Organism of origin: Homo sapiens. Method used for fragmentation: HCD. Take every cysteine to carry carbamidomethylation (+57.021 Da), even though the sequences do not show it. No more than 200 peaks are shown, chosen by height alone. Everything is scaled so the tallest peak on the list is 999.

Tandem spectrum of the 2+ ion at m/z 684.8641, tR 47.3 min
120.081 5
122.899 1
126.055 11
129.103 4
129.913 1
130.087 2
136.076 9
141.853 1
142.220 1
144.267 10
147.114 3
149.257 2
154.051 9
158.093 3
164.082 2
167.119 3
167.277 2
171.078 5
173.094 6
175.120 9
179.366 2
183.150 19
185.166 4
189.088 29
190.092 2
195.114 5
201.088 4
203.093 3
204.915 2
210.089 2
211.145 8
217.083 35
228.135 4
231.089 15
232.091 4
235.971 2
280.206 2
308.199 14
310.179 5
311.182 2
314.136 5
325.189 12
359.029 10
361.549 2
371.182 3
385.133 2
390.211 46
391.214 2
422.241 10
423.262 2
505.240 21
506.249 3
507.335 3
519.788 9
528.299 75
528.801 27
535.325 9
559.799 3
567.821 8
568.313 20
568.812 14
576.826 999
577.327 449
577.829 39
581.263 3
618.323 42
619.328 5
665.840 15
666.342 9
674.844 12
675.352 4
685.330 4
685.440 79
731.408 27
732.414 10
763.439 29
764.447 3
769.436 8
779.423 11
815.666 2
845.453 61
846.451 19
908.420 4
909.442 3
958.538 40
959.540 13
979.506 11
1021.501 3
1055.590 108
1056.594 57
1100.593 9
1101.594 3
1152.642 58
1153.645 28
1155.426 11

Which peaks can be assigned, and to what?
576.826 y10^2 | 577.327 y10^2 M+1 | 1055.590 y9 | 528.299 y9^2 | 845.453 y7 | 1152.642 y10 | 1056.594 y9 M+1 | 390.211 y3 | 618.323 y5 | 958.538 y8 | 577.829 y10^2 M+2 | 217.083 b2 | 189.088 a2 | 1153.645 y10 M+1 | 731.408 y6 | 528.801 y9^2 M+1 | 505.240 y4 | 568.313 y10-NH3^2 | 846.451 y7 M+1 | 183.150 int(PL-CO) | 568.812 y10-NH3^2 M+1 | 308.199 int(PPL) | 959.540 y8 M+1 | 325.189 int(PLN) | 979.506 b9 | 732.414 y6 M+1 | 422.241 int(PPLN) | 535.325 int(PPLNL) | 519.788 y9-NH3^2 | 175.120 y1 | 211.145 int(PL) | 567.821 y10-H2O^2 | 619.328 y5 M+1 | 195.114 int(PP) | 314.136 b3 | 228.135 int(LN) | 167.119 int(PP-CO) | 158.093 y1-NH3 | 190.092 a2 M+1 | 391.214 y3 M+1

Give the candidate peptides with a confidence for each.
  SEPPLNLLDNTR (almost certain, 99%)